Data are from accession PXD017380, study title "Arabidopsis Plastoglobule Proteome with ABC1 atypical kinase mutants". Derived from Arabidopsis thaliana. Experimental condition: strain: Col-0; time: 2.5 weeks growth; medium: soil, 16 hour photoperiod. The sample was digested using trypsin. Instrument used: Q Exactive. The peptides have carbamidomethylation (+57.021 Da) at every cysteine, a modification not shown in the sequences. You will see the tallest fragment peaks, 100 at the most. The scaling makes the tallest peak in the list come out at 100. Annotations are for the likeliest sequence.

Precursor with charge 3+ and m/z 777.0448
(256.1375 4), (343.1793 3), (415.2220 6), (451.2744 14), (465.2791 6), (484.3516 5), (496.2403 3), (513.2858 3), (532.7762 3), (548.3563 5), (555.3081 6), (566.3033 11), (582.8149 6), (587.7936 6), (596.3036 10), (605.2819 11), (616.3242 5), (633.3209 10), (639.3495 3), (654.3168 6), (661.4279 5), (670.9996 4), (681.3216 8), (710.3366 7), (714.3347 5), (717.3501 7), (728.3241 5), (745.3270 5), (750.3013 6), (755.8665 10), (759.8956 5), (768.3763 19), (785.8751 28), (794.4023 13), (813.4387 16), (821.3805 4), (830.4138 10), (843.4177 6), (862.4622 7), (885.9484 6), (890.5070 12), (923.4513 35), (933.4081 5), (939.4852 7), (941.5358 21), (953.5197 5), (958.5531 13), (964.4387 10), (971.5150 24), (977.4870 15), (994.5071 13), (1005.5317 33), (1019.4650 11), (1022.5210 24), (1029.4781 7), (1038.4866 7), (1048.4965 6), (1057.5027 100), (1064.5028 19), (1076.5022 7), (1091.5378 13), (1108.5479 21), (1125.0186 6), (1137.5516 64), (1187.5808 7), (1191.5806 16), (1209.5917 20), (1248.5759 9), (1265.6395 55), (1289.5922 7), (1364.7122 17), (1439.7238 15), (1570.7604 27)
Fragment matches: [(451.2744, "y3"), (566.3033, "y4"), (681.3216, "y5"), (794.4023, "y6"), (923.4513, "y7"), (1022.5210, "y8"), (1137.5516, "y9"), (1265.6395, "y10"), (633.3209, "y10 2+"), (1364.7122, "y11"), (1057.5027, "y18 2+"), (1064.5028, "b10"), (654.3168, "b12 2+"), (768.3763, "b14 2+"), (1048.4965, "y18-H2O 2+"), (587.7936, "b11-H2O 2+"), (1289.5922, "b12-H2O")]
Sequence: SKGDGDYELVKDVEIDDYLR [firm, 99%]
Mods: none | Chemical formula: C101H157N25O38 | Calculated monoisotopic mass: 2328.1121 Da | Intensity explained: 44%